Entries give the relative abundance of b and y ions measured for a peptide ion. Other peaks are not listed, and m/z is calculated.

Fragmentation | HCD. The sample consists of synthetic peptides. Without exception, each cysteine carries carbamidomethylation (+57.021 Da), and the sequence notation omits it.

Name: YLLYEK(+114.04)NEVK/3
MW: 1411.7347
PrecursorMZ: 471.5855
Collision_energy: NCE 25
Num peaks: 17
147.113 220 y1
246.181 190 y2
277.155 659 b2
366.206 30 y5++
375.224 20 y3
390.239 120 b3
430.727 50 y6++
462.745 30 b6++
489.267 180 y4
512.259 529 y7++
553.302 20 b4
568.801 999 y8++
625.343 220 y9++
682.345 20 b5
731.405 190 y5
860.447 420 y6
1023.511 240 y7

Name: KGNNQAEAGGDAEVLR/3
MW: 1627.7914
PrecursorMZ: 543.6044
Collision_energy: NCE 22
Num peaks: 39
175.119 110 y1
271.638 190 b5++
288.203 170 y2
294.179 120 y5++
300.167 20 b3
307.156 270 b6++
351.693 100 y6++
371.678 509 b7++
380.203 140 y7++
387.271 350 y3
407.196 420 b8++
408.714 320 y8++
414.210 30 b4
435.707 300 b9++
444.233 490 y9++
464.218 130 b10++
508.754 80 y10++
516.314 599 y4
521.731 370 b11++
542.268 280 b5
544.273 90 y11++
557.250 180 b12++
587.351 519 y5
608.302 20 y12++
613.305 420 b6
621.771 140 b13++
671.305 50 b14++
702.378 320 y6
727.847 20 b15++
742.348 959 b7
759.400 559 y7
813.385 430 b8
816.421 999 y8
870.406 190 b9
887.458 569 y9
927.428 80 b10
1016.501 130 y10
1042.455 90 b11
1113.492 20 b12

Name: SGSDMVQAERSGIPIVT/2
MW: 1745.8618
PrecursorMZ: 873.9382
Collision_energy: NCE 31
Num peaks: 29
120.066 20 y1
145.061 20 b2
219.134 230 y2
232.093 20 b3
332.218 10 y3
347.120 100 b4
429.271 549 y4
478.160 110 b5
531.238 20 b10++
542.355 10 y5
577.229 80 b6
603.264 100 b12++
659.806 70 b13++
705.287 20 b7
708.333 190 b14++
764.875 30 b15++
776.324 20 b8
814.409 20 b16++
842.509 50 y8
971.552 50 y9
1042.589 110 y10
1061.468 50 b10
1148.500 20 b11
1170.648 180 y11
1205.521 160 b12
1269.716 70 y12
1318.606 999 b13
1400.757 20 y13
1528.742 80 b15

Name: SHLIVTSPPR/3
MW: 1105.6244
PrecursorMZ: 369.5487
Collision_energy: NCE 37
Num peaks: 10
175.119 629 y1
185.116 60 y3++
225.098 789 b2
272.172 370 y2
338.182 999 b3
369.224 629 y3
451.266 210 b4
456.257 240 y4
550.335 30 b5
557.304 140 y5

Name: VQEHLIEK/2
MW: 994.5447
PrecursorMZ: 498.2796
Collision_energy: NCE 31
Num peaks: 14
147.113 999 y1
228.134 170 b2
276.155 190 y2
320.195 80 y5++
384.716 100 y6++
389.239 120 y3
425.227 70 b7++
494.236 140 b4
502.324 170 y4
607.320 240 b5
639.382 360 y5
720.404 170 b6
768.425 500 y6
849.446 220 b7

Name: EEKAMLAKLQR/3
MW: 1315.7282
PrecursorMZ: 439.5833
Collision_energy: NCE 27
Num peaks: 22
175.119 140 y1
208.634 50 y3++
259.092 40 b2
272.682 250 y4++
303.178 240 y2
308.200 180 y5++
364.742 130 y6++
416.262 999 y3
430.263 170 y7++
458.225 30 b4
465.781 440 y8++
529.829 400 y9++
544.357 490 y4
571.816 30 b10++
589.265 40 b5
594.350 60 y10++
615.394 440 y5
702.349 30 b6
728.478 80 y6
773.386 30 b7
859.518 40 y7
930.555 30 y8

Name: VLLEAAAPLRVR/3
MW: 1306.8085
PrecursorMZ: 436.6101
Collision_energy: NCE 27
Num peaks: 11
175.119 20 y1
213.160 140 b2
320.716 20 y5++
326.244 10 b3
356.235 20 y6++
391.753 50 y7++
427.272 250 y8++
491.793 350 y9++
548.335 999 y10++
604.877 210 y11++
640.425 30 y5

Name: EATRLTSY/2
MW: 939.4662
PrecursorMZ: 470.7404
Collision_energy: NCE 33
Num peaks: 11
182.081 999 y1
201.087 40 b2
269.113 500 y2
370.161 20 y3
458.236 90 b4
571.320 50 b5
639.346 80 y5
672.367 140 b6
740.394 340 y6
759.400 130 b7
811.431 100 y7